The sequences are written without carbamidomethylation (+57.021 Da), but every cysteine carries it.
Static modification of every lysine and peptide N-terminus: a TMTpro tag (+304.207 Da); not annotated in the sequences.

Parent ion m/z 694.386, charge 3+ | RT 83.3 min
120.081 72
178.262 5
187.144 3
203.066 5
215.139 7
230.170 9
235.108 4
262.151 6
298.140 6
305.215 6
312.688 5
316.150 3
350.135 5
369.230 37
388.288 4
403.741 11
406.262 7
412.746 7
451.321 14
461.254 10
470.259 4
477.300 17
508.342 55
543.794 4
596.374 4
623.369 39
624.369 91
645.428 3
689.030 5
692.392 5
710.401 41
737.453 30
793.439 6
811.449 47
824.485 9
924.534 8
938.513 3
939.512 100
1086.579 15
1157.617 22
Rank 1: TAFISDFAITSDGK
Match confidence: secure
Monoisotopic mass: 2080.1338 Da
Backbone bonds with an ion: 13 of 13
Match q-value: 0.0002
Protein: Inter-alpha-trypsin inhibitor heavy chain H1 (Itih1, Q61702)
Position in protein: 91-104
Taxon: Mus musculus
Observed mass: 2080.136 Da
Assignments: 120.081 = imm(F); 187.144 = internal-IT-28; 203.066 = internal-SD; 215.139 = internal-IT; 298.140 = internal-ISD-18; 305.215 = intact tag; 316.150 = internal-ISD; 350.135 = internal-SDF; 406.262 = b(1); 451.321 = y(1); 477.300 = b(2); 508.342 = y(2); 596.374 = a(3); 623.369 = y(3); 624.369 = b(3); 692.392 = y(4)-18; 710.401 = y(4); 737.453 = b(4); 793.439 = y(5)-18; 811.449 = y(5); 824.485 = b(5); 924.534 = y(6); 939.512 = b(6); 1086.579 = b(7); 1157.617 = b(8)

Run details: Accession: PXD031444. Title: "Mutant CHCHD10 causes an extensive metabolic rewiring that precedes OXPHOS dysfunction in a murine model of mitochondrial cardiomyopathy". Biological source: Mus musculus. The sample: material: heart. Proteins were cut into peptides with trypsin. For these measurements the instrument was Orbitrap Fusion Lumos and fragmentation was done by HCD.